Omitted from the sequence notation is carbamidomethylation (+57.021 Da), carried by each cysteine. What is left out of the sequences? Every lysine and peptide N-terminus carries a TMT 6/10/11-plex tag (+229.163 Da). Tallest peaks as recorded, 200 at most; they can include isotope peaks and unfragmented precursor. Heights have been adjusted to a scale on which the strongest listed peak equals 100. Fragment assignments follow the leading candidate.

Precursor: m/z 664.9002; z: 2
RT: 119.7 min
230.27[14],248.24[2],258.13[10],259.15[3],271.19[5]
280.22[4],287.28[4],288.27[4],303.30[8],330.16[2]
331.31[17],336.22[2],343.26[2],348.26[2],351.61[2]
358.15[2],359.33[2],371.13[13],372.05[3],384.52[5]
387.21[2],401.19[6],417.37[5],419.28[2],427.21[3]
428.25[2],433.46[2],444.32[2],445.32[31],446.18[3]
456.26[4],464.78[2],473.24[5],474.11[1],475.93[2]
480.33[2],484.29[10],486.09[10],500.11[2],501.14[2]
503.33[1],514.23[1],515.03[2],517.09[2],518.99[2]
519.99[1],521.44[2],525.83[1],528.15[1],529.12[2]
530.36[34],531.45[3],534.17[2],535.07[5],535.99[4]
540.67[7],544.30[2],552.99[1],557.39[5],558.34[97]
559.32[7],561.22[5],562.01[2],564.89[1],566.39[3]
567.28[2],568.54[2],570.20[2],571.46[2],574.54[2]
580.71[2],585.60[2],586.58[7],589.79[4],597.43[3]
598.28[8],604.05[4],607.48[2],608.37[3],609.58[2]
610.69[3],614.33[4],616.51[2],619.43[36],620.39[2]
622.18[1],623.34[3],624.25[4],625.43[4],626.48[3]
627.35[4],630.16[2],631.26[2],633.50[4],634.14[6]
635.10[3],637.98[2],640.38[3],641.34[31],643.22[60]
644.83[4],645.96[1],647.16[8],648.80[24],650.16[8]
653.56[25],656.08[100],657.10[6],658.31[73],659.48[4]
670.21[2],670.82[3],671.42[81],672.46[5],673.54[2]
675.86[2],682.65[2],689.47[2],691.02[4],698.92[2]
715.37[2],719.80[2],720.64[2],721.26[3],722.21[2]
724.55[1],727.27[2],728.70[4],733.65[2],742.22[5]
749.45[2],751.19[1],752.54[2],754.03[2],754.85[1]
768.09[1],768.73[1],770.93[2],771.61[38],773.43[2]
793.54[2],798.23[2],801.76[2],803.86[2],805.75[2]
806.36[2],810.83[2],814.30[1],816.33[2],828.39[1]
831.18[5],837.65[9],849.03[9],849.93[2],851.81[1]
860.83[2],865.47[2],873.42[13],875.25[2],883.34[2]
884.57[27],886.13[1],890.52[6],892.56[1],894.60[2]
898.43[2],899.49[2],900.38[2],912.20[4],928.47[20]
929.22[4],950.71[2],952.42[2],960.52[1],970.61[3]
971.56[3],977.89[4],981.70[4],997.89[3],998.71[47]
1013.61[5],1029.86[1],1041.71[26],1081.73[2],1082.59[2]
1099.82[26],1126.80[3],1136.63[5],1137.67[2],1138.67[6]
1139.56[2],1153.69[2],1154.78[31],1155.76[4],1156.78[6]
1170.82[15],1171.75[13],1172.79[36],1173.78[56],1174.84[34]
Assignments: y2 +LR 288.27, y3 +L 401.19, y5 +PC 658.31, y6 +L 771.61, y7 +L 884.57, y8 +N 998.71, b1 +T 331.31, b2 +N 445.32, b3 +L 558.34, b4 +L 671.42, b6 +PC 928.47, b7 +L 1041.71, b8 +L 1154.78, b2-H2O 427.21, b4-H2O 653.56, a1 303.30, a2 417.37, a3 530.36, precursor-H2O^2+ 656.08, b2 M+1 446.18, b3 M+1 559.32, y5 M+1 659.48, b4 M+1 672.46, b8 M+1 1155.76
Best match: TNLLPCLLR
Estimated confidence: 0.99
Modified residues: only the fixed ones; Molecular formula: C56[13C]4H106N15[15N]O15S; Monoisotopic mass: 1327.7849 Da; Explained intensity: 45%; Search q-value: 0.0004; From protein: phenylalanine--tRNA ligase (PAPYR_881, A0ABQ8UT16); Location: 455-463; Protein's organism: Paratrimastix pyriformis; Stretches of unproven order: P5-C6

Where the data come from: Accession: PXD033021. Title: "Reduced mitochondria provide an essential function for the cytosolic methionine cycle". Material from Paratrimastix pyriformis was analysed. The sample: material: cells; tmt channels: differential centrifugation subcellular fractions (LOPIT). The digesting enzyme was trypsin. Spectra were recorded on Orbitrap Fusion using CID fragmentation. MS2 resolution: low (0.5 m/z tolerance).